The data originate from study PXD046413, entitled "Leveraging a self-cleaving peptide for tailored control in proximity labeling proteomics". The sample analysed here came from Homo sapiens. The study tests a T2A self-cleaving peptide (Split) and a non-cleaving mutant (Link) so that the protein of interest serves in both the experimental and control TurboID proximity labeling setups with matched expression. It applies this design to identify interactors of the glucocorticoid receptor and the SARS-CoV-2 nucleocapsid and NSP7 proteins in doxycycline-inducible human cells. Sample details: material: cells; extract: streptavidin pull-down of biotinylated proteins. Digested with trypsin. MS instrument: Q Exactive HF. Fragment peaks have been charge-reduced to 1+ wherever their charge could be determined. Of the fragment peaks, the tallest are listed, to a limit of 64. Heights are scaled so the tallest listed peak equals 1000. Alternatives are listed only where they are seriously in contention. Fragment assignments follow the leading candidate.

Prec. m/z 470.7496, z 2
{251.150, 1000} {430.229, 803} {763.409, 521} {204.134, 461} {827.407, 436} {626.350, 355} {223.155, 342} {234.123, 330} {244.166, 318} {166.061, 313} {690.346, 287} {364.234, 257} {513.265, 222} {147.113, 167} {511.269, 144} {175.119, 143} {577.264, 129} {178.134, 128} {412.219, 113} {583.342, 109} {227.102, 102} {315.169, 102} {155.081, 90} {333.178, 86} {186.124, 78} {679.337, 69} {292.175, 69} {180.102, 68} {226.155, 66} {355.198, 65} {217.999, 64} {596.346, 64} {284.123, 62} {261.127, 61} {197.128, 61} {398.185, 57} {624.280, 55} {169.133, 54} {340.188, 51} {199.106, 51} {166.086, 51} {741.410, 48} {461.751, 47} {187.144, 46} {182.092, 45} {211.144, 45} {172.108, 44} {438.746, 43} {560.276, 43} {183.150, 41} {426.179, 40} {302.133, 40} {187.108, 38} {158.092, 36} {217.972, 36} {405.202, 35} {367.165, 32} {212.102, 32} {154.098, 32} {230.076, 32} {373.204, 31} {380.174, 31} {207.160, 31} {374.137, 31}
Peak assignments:
251.150: b2
430.229: y4
763.409: y7-CH4SO
204.134: y2
827.407: y7
626.350: y6-CH4SO
223.155: a2
690.346: y6
364.234: b3
513.265: y5-CH4SO
147.113: y1
511.269: b4
577.264: y5
412.219: y4-H2O
227.102: int PE
315.169: y3-H2O
333.178: y3
186.124: y2-H2O
284.123: int PEG
261.127: int LM(ox)
398.185: int HLM(ox)
199.106: int PE-CO
187.108: y2-NH3
405.202: y7-H2O++
374.137: int M(ox)PE
Candidates: {"LHLM(ox)PEGK": 0.99}
Precursor mass error: -0.1 ppm; Matched intensity: 67%; Source protein: Serine hydrolase BPHL (BPHL, Q86WA6); Residues: 264-271; Protein's organism: Homo sapiens; Order not fixed by the main ion series: none